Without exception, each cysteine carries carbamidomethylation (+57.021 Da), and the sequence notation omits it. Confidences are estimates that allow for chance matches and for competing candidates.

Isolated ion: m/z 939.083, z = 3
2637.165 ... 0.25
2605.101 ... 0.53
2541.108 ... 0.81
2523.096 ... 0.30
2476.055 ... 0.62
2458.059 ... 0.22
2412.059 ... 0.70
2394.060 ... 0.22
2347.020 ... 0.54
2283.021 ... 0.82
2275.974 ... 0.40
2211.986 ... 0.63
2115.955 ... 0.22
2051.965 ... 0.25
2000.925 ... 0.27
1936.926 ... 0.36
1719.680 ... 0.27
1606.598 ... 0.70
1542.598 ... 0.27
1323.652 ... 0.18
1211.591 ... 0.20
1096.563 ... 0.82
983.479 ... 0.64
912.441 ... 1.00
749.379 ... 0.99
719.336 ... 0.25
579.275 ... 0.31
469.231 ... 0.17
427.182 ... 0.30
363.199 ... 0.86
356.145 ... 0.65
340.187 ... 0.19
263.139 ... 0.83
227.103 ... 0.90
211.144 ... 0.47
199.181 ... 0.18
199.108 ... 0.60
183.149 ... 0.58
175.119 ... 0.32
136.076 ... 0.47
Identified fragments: 175.119 y1; 363.199 y3; 579.275 y5; 749.379 y7; 912.441 y8; 983.479 y9; 1096.563 y10; 1211.591 y11; 2000.925 y17; 2115.955 y18; 2275.974 y19; 2347.020 y20; 2476.055 y21; 2605.101 y22; 211.144 b2; 340.187 b3; 469.231 b4; 1719.680 b14; 1936.926 y17-CH4SO; 2051.965 y18-CH4SO; 2211.986 y19-CH4SO; 2283.021 y20-CH4SO; 2412.059 y21-CH4SO; 2458.059 y21-H2O; 2541.108 y22-CH4SO; 183.149 a2; 199.108 PE-CO internal; 227.103 PE internal; 356.145 PEE internal; 427.182 PEEA internal; 136.076 immonium Y
First choice: LPEEACDEERDM[Oxidation]LDLAYGLTDTSR - 0.99
PTMs: oxidation on M12
Molecular formula: C115H183N31O47S2
Share of listed intensity explained: 83%
Stretches of unproven order: L1-P2, E8-L13, G18-L19, T20-D21, T22-S23

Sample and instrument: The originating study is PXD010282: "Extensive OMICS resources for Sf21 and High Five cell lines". Species listed for the study: Spodoptera frugiperda and Trichoplusia ni. Proteolysis was carried out with trypsin. Processing: isotope clusters collapsed and converted to charge 1; other peaks left as measured.